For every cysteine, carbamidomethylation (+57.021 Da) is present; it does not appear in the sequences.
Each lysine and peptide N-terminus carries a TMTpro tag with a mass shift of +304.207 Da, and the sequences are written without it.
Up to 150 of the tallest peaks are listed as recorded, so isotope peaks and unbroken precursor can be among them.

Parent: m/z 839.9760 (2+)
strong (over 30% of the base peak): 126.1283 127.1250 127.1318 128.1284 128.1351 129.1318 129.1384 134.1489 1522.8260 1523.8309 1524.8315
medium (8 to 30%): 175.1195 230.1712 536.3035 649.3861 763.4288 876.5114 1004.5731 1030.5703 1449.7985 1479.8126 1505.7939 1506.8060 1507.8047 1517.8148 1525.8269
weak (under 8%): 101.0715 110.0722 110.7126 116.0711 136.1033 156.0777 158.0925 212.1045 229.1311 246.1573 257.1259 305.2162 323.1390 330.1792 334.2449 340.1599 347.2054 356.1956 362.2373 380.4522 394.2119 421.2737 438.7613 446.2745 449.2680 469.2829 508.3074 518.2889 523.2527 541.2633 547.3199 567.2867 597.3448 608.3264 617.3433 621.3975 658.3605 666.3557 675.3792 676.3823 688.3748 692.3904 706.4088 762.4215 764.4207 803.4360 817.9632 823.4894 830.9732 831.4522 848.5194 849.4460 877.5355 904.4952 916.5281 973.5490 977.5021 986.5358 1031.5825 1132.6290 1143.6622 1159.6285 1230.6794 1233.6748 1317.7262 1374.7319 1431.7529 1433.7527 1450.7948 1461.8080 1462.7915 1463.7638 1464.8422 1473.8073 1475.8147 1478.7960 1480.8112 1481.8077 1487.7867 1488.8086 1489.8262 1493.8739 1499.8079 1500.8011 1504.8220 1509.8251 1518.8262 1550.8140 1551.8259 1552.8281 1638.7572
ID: GSSLGGLQQTVTAR
P(correct): 99%
Modifications: only the fixed ones
Monoisotopic mass: 1677.9334 Da
Mass error: +2.4 ppm
Matched intensity: 66%
Bond coverage: 13 of 13
Species: Mus musculus
Observed mass: 1677.937 Da
Stretches of unproven order: none
Annotation:
175.1195: y1
246.1573: y2
347.2054: y3
446.2745: y4
547.3199: y5
675.3792: y6
803.4360: y7
916.5281: y8
973.5490: y9
1030.5703: y10
1143.6622: y11
1230.6794: y12
1317.7262: y13
362.2373: b1
449.2680: b2
536.3035: b3
649.3861: b4
706.4088: b5
763.4288: b6
876.5114: b7
1004.5731: b8
1132.6290: b9
1233.6748: b10
1504.8220: b13
158.0925: y1-NH3
229.1311: y2-NH3
330.1792: y3-NH3
658.3605: y6-NH3
518.2889: b3-H2O
1487.7867: b13-NH3
334.2449: a1
421.2737: a2
508.3074: a3
848.5194: a7
830.9732: precursor-H2O^2+
831.4522: precursor-NH3^2+
356.1956: int. GGLQ
101.0715: Q immonium
305.2162: cleaved tag
126.1283: reporter
127.1250: reporter
127.1318: reporter
128.1284: reporter
128.1351: reporter
129.1318: reporter
129.1384: reporter
134.1489: reporter
676.3823: y6 13C
1031.5825: y10 13C

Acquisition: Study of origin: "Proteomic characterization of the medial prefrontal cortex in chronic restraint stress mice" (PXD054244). organism=Mus musculus. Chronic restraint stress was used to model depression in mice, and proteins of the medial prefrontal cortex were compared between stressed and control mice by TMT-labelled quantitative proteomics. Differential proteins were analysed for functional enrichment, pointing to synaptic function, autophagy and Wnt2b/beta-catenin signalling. Conditions of this sample: material: medial prefrontal cortex. Digestion: trypsin. The mass spectrometer was Orbitrap Fusion Lumos.